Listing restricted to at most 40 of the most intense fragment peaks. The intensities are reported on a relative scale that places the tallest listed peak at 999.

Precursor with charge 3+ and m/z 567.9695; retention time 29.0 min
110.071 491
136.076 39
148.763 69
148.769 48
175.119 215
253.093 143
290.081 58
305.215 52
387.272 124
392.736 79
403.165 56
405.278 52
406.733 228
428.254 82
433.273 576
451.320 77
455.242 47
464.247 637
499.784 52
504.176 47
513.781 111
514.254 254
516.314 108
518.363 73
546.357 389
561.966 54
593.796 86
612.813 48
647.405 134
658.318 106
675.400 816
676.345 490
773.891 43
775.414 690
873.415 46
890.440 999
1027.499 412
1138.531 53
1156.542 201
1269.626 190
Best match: [TMTpro]-QLEHDVC[Carbamidomethyl]ELVR
Estimated confidence: 99%
Also possible: none found
Formula: C66[13C]7H121N19[15N]2O23S
Mass error: +1.5 ppm
Bonds covered: 9 of 10
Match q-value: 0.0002
From protein: Gamma-tubulin complex component 5 (Tubgcp5, Q8BKN5)
Location: 14-24
Species: Mus musculus
Observed mass: 1700.887 Da
Fragment assignments: Imm-H (110.071), y1 (175.119), internal HD (253.093), internal C[Carbamidomethyl]E (290.081), intact tag (305.215), y3 (387.272), internal C[Carbamidomethyl]EL (403.165), a1 (405.278), b4^2+ (406.733), b1 (433.273), b5-H2O^2+ (455.242), b5^2+ (464.247), internal DVC[Carbamidomethyl]E (504.176), b6^2+ (513.781), y8^2+ (514.254), y4 (516.314), a2 (518.363), b2 (546.357), precursor-H2O^3+ (561.966), b7^2+ (593.796), a3 (647.405), b8^2+ (658.318), b3 (675.400), y5 (676.345), y6 (775.414), y7-NH3 (873.415), y7 (890.440), y8 (1027.499), y9-H2O (1138.531), y9 (1156.542), y10 (1269.626)

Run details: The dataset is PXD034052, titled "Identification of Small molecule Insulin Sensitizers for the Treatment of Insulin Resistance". The origin of the sample is Mus musculus. Sample conditions: multiplex: pooled TMTpro-16plex channels of mixed experimental conditions. The digesting enzyme was trypsin. The instrument in this experiment was Orbitrap Eclipse; ions were fragmented by HCD.